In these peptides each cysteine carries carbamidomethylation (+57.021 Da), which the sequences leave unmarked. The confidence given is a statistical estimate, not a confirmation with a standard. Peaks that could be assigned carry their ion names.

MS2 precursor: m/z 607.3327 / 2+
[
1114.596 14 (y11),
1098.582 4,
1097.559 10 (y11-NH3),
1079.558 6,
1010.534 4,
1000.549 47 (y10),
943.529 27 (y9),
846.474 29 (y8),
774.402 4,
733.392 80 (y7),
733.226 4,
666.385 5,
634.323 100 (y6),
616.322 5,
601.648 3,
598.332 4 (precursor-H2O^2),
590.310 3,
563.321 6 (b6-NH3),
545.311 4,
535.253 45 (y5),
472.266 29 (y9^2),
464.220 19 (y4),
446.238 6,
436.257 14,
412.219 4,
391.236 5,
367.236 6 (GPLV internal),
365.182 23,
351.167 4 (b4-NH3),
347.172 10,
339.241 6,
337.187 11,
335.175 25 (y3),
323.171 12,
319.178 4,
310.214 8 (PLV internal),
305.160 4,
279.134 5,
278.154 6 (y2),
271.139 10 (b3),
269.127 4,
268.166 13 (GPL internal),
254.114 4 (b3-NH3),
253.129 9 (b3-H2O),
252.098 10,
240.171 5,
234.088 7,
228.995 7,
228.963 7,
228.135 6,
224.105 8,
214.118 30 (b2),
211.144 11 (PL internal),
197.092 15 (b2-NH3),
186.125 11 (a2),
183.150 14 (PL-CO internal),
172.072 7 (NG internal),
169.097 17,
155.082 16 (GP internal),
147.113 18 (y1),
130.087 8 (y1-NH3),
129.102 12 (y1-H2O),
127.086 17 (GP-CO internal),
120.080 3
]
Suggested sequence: VNGPLVVAEGMK
ID confidence: 99%
Modified residues: none
Precursor mass error: -2.3 ppm
Share of listed intensity explained: 75%
Precursor neutral mass: 1212.651 Da

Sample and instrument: The sample was digested using trypsin. The mass spectrometer used was Orbitrap Exploris 480, with HCD as the fragmentation method.